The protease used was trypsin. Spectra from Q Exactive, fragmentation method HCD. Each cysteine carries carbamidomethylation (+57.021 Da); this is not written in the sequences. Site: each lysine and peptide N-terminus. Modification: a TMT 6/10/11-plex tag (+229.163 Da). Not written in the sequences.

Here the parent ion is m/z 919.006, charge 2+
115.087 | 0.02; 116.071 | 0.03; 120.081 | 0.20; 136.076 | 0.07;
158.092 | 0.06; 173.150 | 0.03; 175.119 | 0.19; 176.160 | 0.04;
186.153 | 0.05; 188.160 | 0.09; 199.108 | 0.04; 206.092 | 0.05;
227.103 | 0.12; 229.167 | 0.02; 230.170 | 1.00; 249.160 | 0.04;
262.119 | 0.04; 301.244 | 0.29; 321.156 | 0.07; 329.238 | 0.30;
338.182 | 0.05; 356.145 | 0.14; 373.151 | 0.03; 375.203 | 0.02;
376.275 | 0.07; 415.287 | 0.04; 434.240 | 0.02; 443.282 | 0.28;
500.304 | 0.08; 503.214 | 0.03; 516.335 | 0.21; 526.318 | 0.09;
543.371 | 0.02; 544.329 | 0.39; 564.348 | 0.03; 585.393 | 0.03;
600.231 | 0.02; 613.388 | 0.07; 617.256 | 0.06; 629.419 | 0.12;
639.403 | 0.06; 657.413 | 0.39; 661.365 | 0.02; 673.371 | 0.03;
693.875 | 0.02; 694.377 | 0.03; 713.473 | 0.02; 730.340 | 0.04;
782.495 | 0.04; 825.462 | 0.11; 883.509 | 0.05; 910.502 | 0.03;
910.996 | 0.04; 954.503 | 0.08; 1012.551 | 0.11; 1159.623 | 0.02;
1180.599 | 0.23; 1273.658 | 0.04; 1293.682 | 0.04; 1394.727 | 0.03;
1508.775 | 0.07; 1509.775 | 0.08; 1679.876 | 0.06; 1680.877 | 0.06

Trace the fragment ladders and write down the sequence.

Neutral precursor mass: 1835.997 Da, from m/z 919.006 at charge 2+.

Take water plus a proton (19.018) as the start and read the y series from the C-terminus:
y1 175.119: +156.101 = R
y2 338.182: +163.063 = Y
y4 564.348: +226.166 = a mass that would fit L/I + L/I
y6 825.462: +261.114 = tentatively F + N, order unknown
y7 954.503: +129.041 = E
y9 1180.599: +226.096 = tentatively E + P, order unknown
y10 1293.682: +113.083 = L/I
y11 1394.727: +101.045 = T
y12 1508.775: +114.048 = N
Beyond the last y ion, up to the whole peptide (MH+): 328.23 = V with the terminal +229.16

b series (read from the N-terminus; start 1.007, a proton):
b1 329.238: +328.231 = V with the terminal +229.16
b2 443.282: +114.044 = N
b3 544.329: +101.047 = T
b4 657.413: +113.084 = L/I
b6 883.509: +226.096 = tentatively E + P, order unknown
b7 1012.551: +129.042 = E
b8 1159.623: +147.072 = F
b9 1273.658: +114.035 = N

From these steps alone: VNTL[gap 226.096]EFN[gap 226.166]YR. Any L could be I.

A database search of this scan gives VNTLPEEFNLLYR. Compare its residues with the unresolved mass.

Gap 226.096 -> PE (226.095)
Gap 226.166 -> LL (226.168)
The whole peptide comes to 1835.998 Da, against 1835.997 measured.

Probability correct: 99%
Fragment matches: 175.119 -> y1 | 338.182 -> y2 | 564.348 -> y4 | 825.462 -> y6 | 954.503 -> y7 | 1180.599 -> y9 | 1293.682 -> y10 | 1394.727 -> y11 | 1508.775 -> y12 | 329.238 -> b1 | 443.282 -> b2 | 544.329 -> b3 | 657.413 -> b4 | 883.509 -> b6 | 1012.551 -> b7 | 1159.623 -> b8 | 1273.658 -> b9 | 158.092 -> y1-NH3 | 321.156 -> y2-NH3 | 434.240 -> y3-NH3 | 661.365 -> y5-NH3 | 526.318 -> b3-H2O | 639.403 -> b4-H2O | 301.244 -> a1 | 415.287 -> a2 | 516.335 -> a3 | 629.419 -> a4 | 910.502 -> precursor-NH3^2+ | 199.108 -> internal PE-CO | 227.103 -> internal PE | 262.119 -> internal FN | 356.145 -> internal PEE | 375.203 -> internal FNL | 503.214 -> internal PEEF | 617.256 -> internal PEEFN | 730.340 -> internal PEEFNL | 120.081 -> immonium F | 136.076 -> immonium Y | 230.170 -> tag ion | 910.996 -> precursor-NH3^2+ isotope | 1509.775 -> y12 isotope